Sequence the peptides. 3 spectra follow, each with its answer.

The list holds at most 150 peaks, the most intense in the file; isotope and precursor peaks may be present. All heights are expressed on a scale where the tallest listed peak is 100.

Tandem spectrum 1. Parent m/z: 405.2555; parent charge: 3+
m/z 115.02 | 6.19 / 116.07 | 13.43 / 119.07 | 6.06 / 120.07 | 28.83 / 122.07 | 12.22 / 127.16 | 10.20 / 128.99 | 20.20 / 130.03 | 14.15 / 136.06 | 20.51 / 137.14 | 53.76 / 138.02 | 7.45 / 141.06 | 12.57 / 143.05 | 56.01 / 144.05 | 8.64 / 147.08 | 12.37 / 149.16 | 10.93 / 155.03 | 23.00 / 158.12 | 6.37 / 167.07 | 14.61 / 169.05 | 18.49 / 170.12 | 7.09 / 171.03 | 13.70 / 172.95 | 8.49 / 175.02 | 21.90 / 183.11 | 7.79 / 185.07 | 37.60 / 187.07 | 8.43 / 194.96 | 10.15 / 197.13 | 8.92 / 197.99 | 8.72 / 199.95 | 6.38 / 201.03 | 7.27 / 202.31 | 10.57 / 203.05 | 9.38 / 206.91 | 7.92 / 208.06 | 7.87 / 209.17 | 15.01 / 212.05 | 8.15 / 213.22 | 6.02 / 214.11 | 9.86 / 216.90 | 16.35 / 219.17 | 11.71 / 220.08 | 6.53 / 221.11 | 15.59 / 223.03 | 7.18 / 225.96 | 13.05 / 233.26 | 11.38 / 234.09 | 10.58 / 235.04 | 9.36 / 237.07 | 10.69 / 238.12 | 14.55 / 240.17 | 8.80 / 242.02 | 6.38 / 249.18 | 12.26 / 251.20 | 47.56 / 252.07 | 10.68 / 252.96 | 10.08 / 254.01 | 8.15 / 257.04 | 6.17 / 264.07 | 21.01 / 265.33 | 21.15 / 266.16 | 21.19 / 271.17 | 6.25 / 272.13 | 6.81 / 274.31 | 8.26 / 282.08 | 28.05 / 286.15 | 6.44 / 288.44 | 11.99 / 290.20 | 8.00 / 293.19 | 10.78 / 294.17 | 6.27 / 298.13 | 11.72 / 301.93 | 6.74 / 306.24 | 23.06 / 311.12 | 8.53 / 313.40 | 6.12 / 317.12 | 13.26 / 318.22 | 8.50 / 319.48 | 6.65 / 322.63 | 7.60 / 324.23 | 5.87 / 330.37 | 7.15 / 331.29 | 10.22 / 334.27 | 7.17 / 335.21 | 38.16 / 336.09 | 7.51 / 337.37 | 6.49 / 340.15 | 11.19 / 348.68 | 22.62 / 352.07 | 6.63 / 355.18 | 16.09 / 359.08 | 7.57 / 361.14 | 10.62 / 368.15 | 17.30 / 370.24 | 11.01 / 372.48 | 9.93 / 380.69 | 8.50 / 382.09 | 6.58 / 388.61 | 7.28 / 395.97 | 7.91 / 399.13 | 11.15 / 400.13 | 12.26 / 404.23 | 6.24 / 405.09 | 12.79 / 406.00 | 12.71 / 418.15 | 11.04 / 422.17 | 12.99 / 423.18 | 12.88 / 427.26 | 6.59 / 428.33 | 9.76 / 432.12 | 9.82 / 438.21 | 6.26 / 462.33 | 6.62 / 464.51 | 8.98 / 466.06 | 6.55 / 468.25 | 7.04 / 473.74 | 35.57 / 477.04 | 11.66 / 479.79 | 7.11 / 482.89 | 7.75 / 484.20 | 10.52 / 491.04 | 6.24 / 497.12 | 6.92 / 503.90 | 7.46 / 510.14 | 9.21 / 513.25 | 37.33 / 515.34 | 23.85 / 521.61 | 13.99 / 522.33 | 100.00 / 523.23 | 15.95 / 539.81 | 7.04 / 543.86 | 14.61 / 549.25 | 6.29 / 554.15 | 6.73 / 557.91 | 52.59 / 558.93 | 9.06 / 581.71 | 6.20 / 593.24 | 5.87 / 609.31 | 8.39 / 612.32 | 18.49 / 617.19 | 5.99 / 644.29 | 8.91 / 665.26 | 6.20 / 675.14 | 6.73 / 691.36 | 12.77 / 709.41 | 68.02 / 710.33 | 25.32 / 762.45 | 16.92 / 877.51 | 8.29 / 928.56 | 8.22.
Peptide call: VAPAR(+10)PPPK(+8)PR(+10) (confidence 0.99)
Peak assignments:
mz,ion
522.33,y9++
709.41,y6
143.05,a2
557.91,y10++
185.07,y1
473.74,y8++
282.08,y2
710.33,y6 13C
515.34,y4
264.07,y2-H2O
612.32,y5
355.18,y6++
167.07,y1-H2O
171.03,b2
418.15,y3
240.17,a3
438.21,y7++

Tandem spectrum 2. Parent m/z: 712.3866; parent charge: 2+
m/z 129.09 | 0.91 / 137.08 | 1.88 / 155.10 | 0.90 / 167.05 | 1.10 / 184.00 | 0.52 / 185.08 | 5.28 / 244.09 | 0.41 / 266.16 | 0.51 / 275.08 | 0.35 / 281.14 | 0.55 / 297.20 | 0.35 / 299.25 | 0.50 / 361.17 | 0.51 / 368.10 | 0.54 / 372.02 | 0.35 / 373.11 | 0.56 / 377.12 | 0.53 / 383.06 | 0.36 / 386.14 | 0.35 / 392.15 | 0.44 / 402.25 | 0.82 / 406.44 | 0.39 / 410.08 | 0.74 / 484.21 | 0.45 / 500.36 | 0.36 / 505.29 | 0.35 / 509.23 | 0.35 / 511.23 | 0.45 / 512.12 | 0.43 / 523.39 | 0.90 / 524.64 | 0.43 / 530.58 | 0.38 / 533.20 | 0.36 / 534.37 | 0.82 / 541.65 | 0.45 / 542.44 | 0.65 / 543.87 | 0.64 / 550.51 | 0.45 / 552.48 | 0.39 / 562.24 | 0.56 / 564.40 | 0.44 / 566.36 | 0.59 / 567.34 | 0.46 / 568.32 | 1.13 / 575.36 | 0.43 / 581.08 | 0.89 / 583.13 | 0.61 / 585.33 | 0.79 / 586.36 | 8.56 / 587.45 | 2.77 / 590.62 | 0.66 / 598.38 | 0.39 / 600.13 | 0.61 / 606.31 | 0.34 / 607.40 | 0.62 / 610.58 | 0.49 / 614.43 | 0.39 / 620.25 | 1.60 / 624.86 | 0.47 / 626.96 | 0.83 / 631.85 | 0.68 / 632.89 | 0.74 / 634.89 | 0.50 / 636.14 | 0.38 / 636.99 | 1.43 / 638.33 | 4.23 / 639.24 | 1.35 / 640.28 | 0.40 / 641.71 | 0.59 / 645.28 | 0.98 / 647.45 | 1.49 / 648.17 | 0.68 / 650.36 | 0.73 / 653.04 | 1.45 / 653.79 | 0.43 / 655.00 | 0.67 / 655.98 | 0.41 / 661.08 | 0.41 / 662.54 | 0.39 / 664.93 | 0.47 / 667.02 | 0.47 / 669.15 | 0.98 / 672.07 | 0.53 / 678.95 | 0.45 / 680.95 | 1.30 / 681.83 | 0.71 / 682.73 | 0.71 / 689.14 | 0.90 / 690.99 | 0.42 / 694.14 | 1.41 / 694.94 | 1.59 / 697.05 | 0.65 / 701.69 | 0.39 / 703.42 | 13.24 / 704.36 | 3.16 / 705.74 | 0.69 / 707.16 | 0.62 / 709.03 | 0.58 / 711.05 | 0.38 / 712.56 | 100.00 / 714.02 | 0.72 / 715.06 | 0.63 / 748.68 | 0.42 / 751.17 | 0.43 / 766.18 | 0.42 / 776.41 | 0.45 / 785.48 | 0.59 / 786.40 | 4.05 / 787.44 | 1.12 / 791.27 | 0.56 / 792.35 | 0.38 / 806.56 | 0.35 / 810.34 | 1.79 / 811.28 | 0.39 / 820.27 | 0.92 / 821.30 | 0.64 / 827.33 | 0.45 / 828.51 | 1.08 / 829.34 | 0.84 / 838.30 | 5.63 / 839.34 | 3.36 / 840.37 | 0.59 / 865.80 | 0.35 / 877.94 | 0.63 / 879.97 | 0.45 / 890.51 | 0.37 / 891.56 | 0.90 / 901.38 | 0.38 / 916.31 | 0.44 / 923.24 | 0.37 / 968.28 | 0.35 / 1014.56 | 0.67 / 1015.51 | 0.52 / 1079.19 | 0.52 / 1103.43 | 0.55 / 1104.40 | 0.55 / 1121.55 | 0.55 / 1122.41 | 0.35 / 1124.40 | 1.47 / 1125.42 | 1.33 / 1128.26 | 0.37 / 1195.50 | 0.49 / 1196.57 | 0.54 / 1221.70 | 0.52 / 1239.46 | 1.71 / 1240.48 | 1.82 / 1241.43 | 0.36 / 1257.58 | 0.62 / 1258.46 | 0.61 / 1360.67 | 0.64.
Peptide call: R(+10)NEIDAEPPAK(+8)R(+10) (confidence 0.99)
Peak assignments:
mz,ion
703.42,prec-H2O++
586.36,y5
838.30,b7
185.08,y1
638.33,b5
786.40,y7
839.34,b7 13C
587.45,y5 13C
810.34,a7
1239.46,b11
620.25,b5-H2O
639.24,b5 13C
568.32,y5-H2O
787.44,y7 13C
167.05,y1-H2O
410.08,b3
1257.58,y11
1258.46,y11 13C
281.14,b2
1103.43,b10
901.38,y8
505.29,b4-H2O

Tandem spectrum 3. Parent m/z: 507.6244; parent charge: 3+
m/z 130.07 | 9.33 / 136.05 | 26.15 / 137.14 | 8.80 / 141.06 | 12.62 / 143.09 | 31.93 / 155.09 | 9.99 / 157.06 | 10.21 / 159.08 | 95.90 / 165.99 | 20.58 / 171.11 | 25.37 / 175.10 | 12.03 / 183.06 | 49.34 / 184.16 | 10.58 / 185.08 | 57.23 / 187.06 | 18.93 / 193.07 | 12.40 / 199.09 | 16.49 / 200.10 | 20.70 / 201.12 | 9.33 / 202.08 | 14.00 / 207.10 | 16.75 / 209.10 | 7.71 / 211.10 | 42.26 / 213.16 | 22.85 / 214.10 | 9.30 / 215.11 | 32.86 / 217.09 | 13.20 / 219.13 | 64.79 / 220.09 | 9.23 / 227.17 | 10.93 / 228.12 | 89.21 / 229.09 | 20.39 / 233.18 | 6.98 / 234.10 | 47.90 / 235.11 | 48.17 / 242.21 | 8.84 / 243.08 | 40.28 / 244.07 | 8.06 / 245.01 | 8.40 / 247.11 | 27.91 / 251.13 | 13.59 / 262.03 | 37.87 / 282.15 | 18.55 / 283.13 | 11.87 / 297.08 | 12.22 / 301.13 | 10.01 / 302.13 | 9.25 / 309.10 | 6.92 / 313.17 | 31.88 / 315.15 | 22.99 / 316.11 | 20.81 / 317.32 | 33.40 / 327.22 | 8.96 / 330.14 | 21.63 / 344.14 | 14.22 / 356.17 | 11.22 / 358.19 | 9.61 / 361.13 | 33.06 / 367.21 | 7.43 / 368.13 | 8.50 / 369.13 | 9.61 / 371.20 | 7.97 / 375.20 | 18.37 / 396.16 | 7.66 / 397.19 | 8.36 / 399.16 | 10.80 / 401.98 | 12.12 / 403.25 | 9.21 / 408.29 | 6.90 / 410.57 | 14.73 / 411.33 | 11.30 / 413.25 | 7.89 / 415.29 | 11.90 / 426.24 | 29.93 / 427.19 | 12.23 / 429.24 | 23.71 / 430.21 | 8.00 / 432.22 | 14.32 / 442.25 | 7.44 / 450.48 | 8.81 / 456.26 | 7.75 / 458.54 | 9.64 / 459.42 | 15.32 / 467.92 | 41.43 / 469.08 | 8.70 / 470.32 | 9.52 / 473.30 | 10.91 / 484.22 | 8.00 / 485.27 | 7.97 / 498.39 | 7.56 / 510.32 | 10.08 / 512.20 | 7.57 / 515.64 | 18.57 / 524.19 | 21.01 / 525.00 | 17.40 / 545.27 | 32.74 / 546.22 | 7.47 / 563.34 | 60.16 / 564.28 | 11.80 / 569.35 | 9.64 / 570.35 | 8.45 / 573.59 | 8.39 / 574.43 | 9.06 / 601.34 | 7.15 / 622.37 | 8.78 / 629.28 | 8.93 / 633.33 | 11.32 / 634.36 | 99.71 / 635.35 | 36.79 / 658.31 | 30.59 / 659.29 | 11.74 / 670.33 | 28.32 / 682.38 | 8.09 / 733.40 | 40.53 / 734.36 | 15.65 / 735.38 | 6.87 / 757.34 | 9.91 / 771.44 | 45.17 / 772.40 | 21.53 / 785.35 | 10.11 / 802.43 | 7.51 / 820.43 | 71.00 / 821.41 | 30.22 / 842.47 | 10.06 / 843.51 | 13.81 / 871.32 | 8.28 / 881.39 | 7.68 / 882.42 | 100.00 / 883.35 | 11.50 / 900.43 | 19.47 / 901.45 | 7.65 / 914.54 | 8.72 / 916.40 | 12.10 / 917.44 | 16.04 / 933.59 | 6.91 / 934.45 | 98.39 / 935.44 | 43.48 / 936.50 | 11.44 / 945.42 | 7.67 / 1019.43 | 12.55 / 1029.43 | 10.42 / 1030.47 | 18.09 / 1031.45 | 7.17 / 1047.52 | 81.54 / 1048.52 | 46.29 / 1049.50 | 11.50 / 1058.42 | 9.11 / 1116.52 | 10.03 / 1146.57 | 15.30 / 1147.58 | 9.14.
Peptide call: INFVLNSVAHLQR(+10) (confidence 0.99)
Peak assignments:
mz,ion
634.36,y5
934.45,y8
228.12,b2
1047.52,y9
820.43,y7
563.34,y4
185.08,y1
1048.52,y9 13C
935.44,y8 13C
211.10,b2-NH3
467.92,y8++
733.40,y6
635.35,y5 13C
545.27,y4-H2O
313.17,y2
821.41,y7 13C
426.24,y3
524.19,y9++
200.10,a2
375.20,b3
734.36,y6 13C
1146.57,y10
564.28,y4 13C
569.35,b5-H2O
1147.58,y10 13C
456.26,b4-H2O
802.43,y7-H2O
546.22,y4-H2O 13C
367.21,y6++
408.29,y3-H2O

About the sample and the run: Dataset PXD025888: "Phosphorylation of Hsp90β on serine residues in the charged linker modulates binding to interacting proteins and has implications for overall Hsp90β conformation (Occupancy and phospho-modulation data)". Taxon: Homo sapiens. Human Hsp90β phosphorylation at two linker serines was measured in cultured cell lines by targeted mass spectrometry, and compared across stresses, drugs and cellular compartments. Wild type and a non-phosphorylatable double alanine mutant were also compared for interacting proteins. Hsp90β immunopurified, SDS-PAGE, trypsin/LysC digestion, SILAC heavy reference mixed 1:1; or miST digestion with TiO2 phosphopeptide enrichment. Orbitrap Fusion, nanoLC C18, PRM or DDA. Instrument: Orbitrap Fusion. Fragment tolerance: 0.5 m/z.